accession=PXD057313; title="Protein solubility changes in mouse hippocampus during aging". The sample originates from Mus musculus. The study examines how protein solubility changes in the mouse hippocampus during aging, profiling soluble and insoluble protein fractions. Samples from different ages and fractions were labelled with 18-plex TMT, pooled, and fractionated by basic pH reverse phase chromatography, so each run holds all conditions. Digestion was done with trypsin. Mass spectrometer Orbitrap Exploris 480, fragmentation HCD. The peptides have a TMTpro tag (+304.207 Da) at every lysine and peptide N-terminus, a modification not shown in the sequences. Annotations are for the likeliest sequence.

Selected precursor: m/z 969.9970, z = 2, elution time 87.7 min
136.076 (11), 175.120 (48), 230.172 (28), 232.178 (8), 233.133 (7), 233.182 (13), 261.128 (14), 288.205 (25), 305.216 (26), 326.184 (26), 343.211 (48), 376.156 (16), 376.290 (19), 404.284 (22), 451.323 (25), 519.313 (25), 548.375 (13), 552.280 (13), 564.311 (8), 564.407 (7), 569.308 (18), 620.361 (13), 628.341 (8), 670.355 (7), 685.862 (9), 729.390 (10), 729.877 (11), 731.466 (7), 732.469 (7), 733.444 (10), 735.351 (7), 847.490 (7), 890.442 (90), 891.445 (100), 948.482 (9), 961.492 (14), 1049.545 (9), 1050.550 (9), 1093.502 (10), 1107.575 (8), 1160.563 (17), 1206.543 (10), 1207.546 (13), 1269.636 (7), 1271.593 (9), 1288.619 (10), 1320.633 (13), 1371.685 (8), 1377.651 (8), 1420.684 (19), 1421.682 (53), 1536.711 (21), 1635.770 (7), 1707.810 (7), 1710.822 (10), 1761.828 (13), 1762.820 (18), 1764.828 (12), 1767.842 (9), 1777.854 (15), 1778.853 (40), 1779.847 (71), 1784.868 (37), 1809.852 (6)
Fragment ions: y(1) +R 175.12; y(3) +PA 343.21; y(5) +PE 569.31; y(6) +T 670.36; y(8) +GY 890.44; y(11) +NSD 1206.54; y(13) +TL 1420.68; b(1) +V 404.28; b(2) +D 519.31; b(3) +T 620.36; b(4) +L 733.44; b(5) +N 847.49; b(7) +SD 1049.55; b(9) +GY 1269.64; y(3)-NH3 326.18; y(5)-NH3 552.28; a(1) 376.29; imm. Y 136.08; intact tag 305.22; y(8) 13C 891.45; b(7) 13C 1050.55; y(11) 13C 1207.55
Plausible peptides:
  VDTLNSDGYTPEPAR (very high)
Mods: only the fixed ones | Formula: C77[13C]7H132N20[15N]2O30 | Calculated mass: 1937.9655 Da | Cleavages seen: 10 of 14 | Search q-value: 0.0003 | Protein: Tyrosine-protein kinase ZAP-70 (Zap70, P43404) | Protein positions: 282-296 | Species: Mus musculus | Precursor neutral mass: 1937.979 Da | Residues whose order the peaks leave open: S6-D7, G8-Y9, P11-E12, P13-A14